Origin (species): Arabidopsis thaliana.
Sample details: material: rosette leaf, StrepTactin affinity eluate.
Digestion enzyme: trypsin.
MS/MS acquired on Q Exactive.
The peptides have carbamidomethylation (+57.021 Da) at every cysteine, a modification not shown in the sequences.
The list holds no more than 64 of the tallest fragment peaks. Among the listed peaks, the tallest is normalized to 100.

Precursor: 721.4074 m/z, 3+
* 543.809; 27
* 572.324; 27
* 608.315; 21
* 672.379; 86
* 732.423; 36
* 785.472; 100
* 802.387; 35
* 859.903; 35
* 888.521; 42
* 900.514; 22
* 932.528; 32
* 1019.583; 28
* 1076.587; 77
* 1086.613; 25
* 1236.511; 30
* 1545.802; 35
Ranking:
* RPIASFIFSGPTGVGKSELAK - 90%
Chemical formula: C99H160N26O28 | Cleavages seen: 7 of 20 | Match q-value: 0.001 | Cleavage: one end was not made by the enzyme
Peak identities: y7 (732.42), y9 (888.52), y11 (1086.61), y11 2+ (543.81), y12 2+ (572.32), b6 (672.38), b7 (785.47), b8 (932.53), b9 (1019.58), b10 (1076.59)